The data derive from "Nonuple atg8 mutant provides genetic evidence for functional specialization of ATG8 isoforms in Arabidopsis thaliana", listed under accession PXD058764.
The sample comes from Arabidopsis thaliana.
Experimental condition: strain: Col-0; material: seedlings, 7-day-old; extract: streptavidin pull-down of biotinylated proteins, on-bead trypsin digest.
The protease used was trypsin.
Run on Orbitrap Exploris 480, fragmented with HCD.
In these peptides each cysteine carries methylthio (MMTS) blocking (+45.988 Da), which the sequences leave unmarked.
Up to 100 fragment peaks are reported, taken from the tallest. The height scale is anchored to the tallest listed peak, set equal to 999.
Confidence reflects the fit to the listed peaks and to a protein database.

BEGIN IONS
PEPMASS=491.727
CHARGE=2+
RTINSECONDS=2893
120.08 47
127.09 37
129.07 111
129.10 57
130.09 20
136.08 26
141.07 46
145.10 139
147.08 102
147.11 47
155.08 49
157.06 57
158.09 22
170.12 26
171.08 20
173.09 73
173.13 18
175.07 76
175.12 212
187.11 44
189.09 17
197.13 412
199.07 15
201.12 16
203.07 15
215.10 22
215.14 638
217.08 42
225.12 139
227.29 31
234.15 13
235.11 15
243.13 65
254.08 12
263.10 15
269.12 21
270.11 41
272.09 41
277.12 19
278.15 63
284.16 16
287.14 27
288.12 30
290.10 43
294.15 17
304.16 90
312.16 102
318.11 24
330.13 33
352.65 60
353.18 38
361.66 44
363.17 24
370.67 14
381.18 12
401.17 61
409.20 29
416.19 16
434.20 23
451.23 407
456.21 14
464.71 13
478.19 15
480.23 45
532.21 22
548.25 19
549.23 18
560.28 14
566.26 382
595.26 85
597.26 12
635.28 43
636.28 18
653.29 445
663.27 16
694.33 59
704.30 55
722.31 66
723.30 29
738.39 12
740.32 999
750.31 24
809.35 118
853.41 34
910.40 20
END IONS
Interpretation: ELSSDFER, 0.99
Chemical formula: C41H63N11O17 | Matched intensity: 65% | Bonds covered: 7 of 7 | Precursor neutral mass: 981.439 Da
Marked peaks: 120.08: imm F | 147.08: internal-SS-CO | 157.06: internal-SS-H2O | 158.09: y1-NH3+ | 173.13: internal-LS-CO | 175.07: internal-SS | 175.12: y1+ | 201.12: internal-LS | 203.07: internal-SD | 215.14: a2+ | 225.12: b2-H2O+ | 235.11: internal-DF-CO | 243.13: b2+ | 263.10: internal-DF | 272.09: internal-SSD-H2O | 277.12: internal-FE | 287.14: y2-NH3+ | 290.10: internal-SSD | 304.16: y2+ | 312.16: b3-H2O+ | 361.66: y6-H2O++ | 370.67: y6++ | 434.20: y3-NH3+ | 451.23: y3+ | 548.25: y4-H2O+ | 549.23: y4-NH3+ | 566.26: y4+ | 635.28: y5-H2O+ | 653.29: y5+ | 722.31: y6-H2O+ | 723.30: y6-NH3+ | 740.32: y6+ | 853.41: y7+